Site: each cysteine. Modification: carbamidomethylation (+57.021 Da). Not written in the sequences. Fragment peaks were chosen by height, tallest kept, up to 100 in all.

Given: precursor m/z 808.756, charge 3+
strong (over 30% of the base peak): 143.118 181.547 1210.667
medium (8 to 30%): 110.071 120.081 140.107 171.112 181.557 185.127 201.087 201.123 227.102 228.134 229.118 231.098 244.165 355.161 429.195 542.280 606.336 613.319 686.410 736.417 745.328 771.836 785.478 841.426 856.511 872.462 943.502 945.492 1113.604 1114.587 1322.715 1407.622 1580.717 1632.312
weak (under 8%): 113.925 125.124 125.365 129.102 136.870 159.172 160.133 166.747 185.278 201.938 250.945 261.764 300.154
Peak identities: {"1210.67": "y11", "244.17": "y2", "841.43": "b8", "613.32": "b6", "856.51": "y8", "229.12": "b2", "429.20": "b4", "1113.60": "y10", "355.16": "int(PEQ)", "542.28": "b5", "686.41": "y6", "201.12": "a2", "785.48": "y7", "300.15": "int(ALD)", "129.10": "y1-H2O"}
Assignment: N[+0.9840]LEALALDLMEPEQAVDLTLPK [fairly confident]
PTMs: deamidation on N1 | Calculated mass: 2423.2505 Da | Matched intensity: 33% | Bond coverage: 11 of 21 | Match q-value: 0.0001 | Protein match: X-ray repair cross-complementing protein 6 (XRCC6, P12956) | Position in protein: 489-510 | Species: Homo sapiens | Stretches of unproven order: N1-L2, E3-A4, L7-D8, L9-E11, E13-Q14, D17-L20, P21-K22

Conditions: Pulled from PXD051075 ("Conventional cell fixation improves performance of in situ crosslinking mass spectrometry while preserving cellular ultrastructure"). The study covers Escherichia coli and Homo sapiens. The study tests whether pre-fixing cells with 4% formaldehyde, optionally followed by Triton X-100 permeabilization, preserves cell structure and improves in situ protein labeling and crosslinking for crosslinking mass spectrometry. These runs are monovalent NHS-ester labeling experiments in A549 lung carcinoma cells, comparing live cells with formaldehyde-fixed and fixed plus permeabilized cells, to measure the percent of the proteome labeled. The sample: strain: A549; material: cells; treatment: 4% formaldehyde fixation; dose: 1 mM labeling reagent; time: 30 min labeling; medium: Ham's F-12K with 10% FBS. Proteolysis: trypsin. Note that the data were acquired on Orbitrap Eclipse with HCD fragmentation.